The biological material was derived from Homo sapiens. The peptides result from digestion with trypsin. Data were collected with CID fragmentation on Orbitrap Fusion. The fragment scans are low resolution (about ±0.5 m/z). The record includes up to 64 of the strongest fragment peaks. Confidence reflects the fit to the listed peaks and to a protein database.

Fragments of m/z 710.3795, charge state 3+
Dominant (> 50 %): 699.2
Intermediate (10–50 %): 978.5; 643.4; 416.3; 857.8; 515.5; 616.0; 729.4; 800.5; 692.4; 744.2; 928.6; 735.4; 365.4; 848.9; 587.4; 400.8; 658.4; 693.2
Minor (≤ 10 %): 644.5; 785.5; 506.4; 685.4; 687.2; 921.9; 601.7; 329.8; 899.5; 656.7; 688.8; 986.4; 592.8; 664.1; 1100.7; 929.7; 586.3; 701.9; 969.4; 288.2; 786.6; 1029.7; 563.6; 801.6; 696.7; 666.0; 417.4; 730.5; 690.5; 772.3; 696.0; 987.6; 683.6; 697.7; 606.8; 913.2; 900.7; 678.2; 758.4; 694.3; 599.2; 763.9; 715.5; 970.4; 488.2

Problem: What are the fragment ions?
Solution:
y2 288.2
y3 416.3
y4 586.3
y5 643.4
y7 785.5
y8 899.5
y10 1100.7
y11(2+) 601.7
b4 587.4
b5 658.4
b6 729.4
b6(2+) 365.4
b7 800.5
b7(2+) 400.8
b8 928.6
b9(2+) 515.5
b11(2+) 616.0
b14(2+) 744.2
b16(2+) 857.8
b17(2+) 921.9
b18(2+) 978.5
b9-H2O(2+) 506.4
b11-H2O(2+) 606.8
b13-H2O(2+) 699.2
y9(3+) or b5(2+) 329.8
y3 M+1 417.4
y5 M+1 644.5
b6 M+1 730.5
y7 M+1 786.6
b7 M+1 801.6
y8 M+1 900.7
b8 M+1 929.7

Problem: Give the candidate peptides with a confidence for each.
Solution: [TMT6plex]-SAAQAAAQTNSNAAGK[Acetyl]QLR
P(correct): 99%
Competing matches: none

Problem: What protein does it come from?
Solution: SERPINE1 mRNA-binding protein 1 (SERBP1, Q8NC51), residues 53 to 71.